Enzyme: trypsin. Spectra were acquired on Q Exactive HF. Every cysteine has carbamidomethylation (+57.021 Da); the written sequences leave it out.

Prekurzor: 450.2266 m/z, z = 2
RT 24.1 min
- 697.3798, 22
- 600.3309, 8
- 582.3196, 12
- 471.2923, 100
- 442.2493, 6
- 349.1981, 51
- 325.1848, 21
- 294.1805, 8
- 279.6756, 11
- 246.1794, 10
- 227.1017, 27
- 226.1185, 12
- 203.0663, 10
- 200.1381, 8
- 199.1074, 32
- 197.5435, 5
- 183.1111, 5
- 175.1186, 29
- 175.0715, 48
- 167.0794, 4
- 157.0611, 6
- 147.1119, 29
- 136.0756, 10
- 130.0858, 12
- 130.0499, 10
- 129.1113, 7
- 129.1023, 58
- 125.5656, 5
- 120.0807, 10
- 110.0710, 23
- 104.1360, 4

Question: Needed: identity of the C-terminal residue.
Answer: Lysine, symbol K.

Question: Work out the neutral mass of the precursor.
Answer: 898.439 Da, i.e. (m/z − 1.00728) × 2.

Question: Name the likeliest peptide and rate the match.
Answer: DSPEPQVK
Match confidence: 99%
Competing matches: none close

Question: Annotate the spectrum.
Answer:
- y1-H2O, 129.1023
- y1-NH3, 130.0858
- y1, 147.1119
- a2, 175.0715
- internal-PE-CO, 199.1074
- b2, 203.0663
- internal-PQ, 226.1185
- internal-PE, 227.1017
- y2, 246.1794
- internal-PQV, 325.1848
- y6^2+, 349.1981
- y4, 471.2923
- y5-H2O, 582.3196
- y5, 600.3309
- y6, 697.3798

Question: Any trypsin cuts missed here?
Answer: Zero missed sites.

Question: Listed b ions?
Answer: b2.

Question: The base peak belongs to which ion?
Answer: m/z 471.2923 is assigned as y4, that is, the last 4 residues (PQVK), charge 1+.